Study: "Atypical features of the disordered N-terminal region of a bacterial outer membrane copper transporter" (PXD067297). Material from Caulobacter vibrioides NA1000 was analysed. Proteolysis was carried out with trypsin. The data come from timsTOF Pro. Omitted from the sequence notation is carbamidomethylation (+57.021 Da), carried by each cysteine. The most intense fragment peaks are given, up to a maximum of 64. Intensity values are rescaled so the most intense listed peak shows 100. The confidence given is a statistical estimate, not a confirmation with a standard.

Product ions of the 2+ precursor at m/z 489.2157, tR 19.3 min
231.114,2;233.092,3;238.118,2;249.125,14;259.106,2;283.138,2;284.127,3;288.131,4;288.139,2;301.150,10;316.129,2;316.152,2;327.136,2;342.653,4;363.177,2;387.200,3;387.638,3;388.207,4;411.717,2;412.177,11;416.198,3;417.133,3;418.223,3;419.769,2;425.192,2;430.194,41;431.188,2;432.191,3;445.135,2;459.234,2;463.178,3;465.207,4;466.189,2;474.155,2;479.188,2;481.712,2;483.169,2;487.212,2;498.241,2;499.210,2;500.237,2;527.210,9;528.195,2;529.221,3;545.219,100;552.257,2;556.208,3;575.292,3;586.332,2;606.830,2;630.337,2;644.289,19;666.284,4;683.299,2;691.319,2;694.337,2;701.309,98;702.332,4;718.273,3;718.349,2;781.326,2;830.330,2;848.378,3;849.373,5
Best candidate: EFGVDEN[Ammonia-loss]GK [75%]
Peak annotations:
231.114,2 <?>;233.092,3 <?>;238.118,2 <?>;249.125,14 <a2>;259.106,2 <b2-H2O>;283.138,2 <y3-H2O>;284.127,3 <y3-NH3>;288.131,4 <?>;288.139,2 <?>;301.150,10 <y3>;316.129,2 <b3-H2O>;316.152,2 <?>;327.136,2 <?>;342.653,4 <?>;363.177,2 <?>;387.200,3 <?>;387.638,3 <?>;388.207,4 <?>;411.717,2 <?>;412.177,11 <?>;416.198,3 <?>;417.133,3 <?>;418.223,3 <?>;419.769,2 <?>;425.192,2 <?>;430.194,41 <y4>;431.188,2 <?>;432.191,3 <?>;445.135,2 <?>;459.234,2 <?>;463.178,3 <?>;465.207,4 <?>;466.189,2 <?>;474.155,2 <?>;479.188,2 <?>;481.712,2 <?>;483.169,2 <?>;487.212,2 <?>;498.241,2 <?>;499.210,2 <?>;500.237,2 <?>;527.210,9 <y5-H2O>;528.195,2 <y5-NH3>;529.221,3 <?>;545.219,100 <y5>;552.257,2 <?>;556.208,3 <?>;575.292,3 <?>;586.332,2 <?>;606.830,2 <?>;630.337,2 <?>;644.289,19 <y6>;666.284,4 <?>;683.299,2 <y7-H2O>;691.319,2 <?>;694.337,2 <?>;701.309,98 <y7>;702.332,4 <?>;718.273,3 <?>;718.349,2 <?>;781.326,2 <?>;830.330,2 <?>;848.378,3 <y8>;849.373,5 <?>